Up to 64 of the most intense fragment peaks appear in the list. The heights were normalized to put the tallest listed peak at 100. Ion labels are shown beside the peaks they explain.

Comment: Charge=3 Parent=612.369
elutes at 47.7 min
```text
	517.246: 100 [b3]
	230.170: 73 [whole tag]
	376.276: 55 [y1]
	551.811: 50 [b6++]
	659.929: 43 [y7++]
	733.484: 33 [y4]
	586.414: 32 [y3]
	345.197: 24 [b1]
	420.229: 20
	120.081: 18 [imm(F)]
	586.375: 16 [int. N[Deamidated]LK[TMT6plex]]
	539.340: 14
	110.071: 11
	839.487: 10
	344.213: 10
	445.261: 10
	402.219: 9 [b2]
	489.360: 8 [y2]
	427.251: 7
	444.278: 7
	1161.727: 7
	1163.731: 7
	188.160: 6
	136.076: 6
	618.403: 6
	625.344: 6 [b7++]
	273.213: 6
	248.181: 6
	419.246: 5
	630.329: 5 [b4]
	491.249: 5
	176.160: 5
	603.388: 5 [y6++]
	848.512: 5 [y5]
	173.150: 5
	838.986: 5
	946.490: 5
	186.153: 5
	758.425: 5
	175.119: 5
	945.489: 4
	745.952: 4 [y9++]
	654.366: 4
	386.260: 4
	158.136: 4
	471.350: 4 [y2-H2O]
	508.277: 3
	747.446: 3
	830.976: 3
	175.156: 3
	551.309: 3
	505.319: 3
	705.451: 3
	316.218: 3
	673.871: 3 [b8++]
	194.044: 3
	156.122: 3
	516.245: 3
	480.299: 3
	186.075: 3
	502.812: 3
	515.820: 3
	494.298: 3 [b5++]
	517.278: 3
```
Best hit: [TMT6plex]-DGN[Deamidated]LK[TMT6plex]DFPIK[TMT6plex]
Reliability: 99%
Modifications: a TMT 6/10/11-plex tag on the N-terminus, deamidation on N3, a TMT 6/10/11-plex tag on K5 and a TMT 6/10/11-plex tag on K10; Molecular formula: C76[13C]12H142N15[15N]3O23; Share of listed intensity explained: 67%; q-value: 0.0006; Source protein: Protein-arginine deiminase type-2 (Padi2, Q08642); Protein positions: 382-391; Residues the ladder does not order: none

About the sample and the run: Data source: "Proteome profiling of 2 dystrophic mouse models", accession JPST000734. The biological source of the sample is Mus musculus. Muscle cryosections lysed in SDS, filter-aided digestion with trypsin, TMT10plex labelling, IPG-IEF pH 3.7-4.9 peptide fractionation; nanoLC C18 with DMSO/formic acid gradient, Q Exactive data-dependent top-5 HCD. Enzymatic digestion was performed using trypsin. Instrument: Q Exactive (fragmentation by HCD).